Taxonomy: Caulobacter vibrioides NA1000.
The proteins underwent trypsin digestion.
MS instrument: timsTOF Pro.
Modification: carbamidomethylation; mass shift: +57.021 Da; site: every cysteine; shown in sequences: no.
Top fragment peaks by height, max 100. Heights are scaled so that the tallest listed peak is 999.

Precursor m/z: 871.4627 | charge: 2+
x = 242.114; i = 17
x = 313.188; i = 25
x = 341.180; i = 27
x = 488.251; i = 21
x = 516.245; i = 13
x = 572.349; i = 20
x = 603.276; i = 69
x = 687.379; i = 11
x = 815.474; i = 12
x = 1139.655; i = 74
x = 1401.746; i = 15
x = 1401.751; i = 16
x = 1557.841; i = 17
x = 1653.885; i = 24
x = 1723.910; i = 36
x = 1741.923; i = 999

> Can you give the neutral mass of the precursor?
Result 1740.911 Da; calc: (m/z − 1.00728) × 2.

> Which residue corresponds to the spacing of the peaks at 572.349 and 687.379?
Gap: 115.030 | Match: aspartate (D) | Residue mass: 115.027

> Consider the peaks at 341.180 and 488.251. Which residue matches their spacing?
A residue mass of 147.068, that of phenylalanine (F), matches the observed gap of 147.071.

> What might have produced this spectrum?
1. SPGVFDPNIKDNLGLR: 0.99

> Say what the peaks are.
1741.923 → precursor
1139.655 → y10
603.276 → b6
341.180 → b4
313.188 → a4
488.251 → b5
572.349 → y5
242.114 → b3
1557.841 → y14
1401.746 → y12
516.245 → internal-PGVFD
815.474 → y7
687.379 → y6

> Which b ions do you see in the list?
b3, b4, b5 and b6.

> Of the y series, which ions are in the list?
y5, y6, y7, y10, y12 and y14.

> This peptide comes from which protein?
Outer membrane protein assembly factor BamA (bamA, A0A0H3C9L0), residues 728 to 743.